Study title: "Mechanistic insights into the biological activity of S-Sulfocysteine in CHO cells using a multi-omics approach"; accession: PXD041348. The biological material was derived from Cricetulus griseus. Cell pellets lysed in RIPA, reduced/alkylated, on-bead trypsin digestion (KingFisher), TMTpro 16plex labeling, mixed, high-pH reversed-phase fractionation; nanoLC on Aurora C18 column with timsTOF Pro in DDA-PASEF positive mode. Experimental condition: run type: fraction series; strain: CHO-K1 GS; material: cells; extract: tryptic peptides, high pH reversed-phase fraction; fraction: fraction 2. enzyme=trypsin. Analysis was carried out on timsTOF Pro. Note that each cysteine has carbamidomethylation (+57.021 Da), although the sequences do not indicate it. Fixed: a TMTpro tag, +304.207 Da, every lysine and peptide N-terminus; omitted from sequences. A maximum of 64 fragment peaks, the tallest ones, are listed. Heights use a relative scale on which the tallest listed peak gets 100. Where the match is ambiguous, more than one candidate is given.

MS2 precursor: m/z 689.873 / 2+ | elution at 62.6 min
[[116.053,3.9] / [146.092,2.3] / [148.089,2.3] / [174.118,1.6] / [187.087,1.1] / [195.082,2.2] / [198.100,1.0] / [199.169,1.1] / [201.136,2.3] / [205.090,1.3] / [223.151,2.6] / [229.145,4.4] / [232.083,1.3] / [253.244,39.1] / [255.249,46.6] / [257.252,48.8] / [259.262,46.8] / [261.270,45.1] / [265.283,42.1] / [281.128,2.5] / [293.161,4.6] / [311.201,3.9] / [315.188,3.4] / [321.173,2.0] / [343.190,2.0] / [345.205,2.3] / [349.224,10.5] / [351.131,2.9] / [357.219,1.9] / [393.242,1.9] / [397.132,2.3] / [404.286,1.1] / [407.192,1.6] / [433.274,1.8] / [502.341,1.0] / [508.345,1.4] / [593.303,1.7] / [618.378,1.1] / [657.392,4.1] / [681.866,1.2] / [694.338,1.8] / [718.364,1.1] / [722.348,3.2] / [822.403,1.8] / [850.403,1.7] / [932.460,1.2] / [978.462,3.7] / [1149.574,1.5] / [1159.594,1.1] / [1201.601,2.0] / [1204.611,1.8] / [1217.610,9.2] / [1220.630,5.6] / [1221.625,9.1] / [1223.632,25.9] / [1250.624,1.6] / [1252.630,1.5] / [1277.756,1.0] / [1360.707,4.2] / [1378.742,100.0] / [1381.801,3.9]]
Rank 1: GACEQQILR
Conf.: 0.90
Formula: C51[13C]7H100N16[15N]2O18S; Share of listed intensity explained: 22%; Bond coverage: 6 of 8; Protein match: Nesprin-3 (Syne3, G3HZ73); Residues: 331-339; Measured neutral mass: 1377.731 Da
Annotation:
| m/z | ion |
|---|---|
| 657.392 | y_5 |
| 433.274 | b_2 +GA |
| 593.303 | b_3 +C |
| 722.348 | b_4 +E |
| 850.403 | b_5 +Q |
| 978.462 | b_6 +Q |
| 1204.611 | b_8 +IL |
| 822.403 | a_5 |
| 1378.742 | parent |